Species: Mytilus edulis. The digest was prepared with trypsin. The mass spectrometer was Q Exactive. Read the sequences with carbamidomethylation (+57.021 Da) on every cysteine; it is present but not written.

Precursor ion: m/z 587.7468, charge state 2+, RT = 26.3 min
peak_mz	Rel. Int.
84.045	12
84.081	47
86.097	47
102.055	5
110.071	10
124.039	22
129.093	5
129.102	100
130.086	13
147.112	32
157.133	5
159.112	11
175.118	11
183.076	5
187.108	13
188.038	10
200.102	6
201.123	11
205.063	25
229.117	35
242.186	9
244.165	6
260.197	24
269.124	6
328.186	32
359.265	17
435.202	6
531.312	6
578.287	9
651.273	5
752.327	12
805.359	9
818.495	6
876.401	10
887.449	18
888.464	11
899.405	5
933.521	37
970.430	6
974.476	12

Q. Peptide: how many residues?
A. Residue count: 10.

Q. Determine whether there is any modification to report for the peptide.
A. Yes. Modification list: oxidation on M2.

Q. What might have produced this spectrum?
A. GM[Oxidation]AFTTDCQK
Chance of being right: 0.99

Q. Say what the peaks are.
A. 147.112 is y(1), 435.202 is y(3), 651.273 is y(5), 752.327 is y(6), 899.405 is y(7), 970.430 is y(8), 205.063 is b(2), 129.102 is y(1)-18, 130.086 is y(1)-17, 84.045 is imm Q-17, 84.081 is imm K-17

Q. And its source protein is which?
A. Choice-of-anchor I domain-containing protein (MEDL_38090, A0A8S3SZC2), residues 680 to 689.

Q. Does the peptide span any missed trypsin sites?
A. None.

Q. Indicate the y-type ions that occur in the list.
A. y1, y3, y5, y6, y7 and y8.

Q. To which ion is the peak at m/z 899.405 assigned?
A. At m/z 899.405: y(7), corresponding to the last 7 residues (FTTDCQK), charge 1+.